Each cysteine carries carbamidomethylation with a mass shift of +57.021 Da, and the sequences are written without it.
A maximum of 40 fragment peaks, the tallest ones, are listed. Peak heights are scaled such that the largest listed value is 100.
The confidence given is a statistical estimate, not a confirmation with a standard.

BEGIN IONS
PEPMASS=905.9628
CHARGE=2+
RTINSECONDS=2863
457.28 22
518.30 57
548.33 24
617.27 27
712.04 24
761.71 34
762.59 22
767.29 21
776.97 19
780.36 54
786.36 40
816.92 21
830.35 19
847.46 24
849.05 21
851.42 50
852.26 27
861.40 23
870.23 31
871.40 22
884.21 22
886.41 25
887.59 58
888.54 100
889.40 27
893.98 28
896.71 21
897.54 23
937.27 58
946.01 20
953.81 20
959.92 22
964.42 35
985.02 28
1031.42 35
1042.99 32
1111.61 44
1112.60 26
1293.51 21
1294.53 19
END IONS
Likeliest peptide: VLSDVDAFIAYVGADQK, 0.90
Precursor error: -2.1 ppm
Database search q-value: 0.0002
From protein: Exportin-5 (XPO5, A0A5F5PK53)
Organism: Equus caballus
Residues the ladder does not order: V1-A7, G13-K17
Matched peaks:
518.30  y5
617.27  y6
780.36  y7
847.46  b8
851.42  y8
852.26  y8 isotope
964.42  y9
1031.42  b10
1111.61  y10
1112.60  y10 isotope
1293.51  b12
1294.53  b12 isotope

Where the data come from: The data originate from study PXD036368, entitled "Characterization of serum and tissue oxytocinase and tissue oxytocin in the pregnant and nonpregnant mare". Organism: Equus caballus. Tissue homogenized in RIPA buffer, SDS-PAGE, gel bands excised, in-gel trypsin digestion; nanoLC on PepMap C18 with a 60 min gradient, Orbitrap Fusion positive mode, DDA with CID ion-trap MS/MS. Digested with trypsin. Acquired on Orbitrap Fusion. Expect fragment mass errors of up to 0.5 m/z.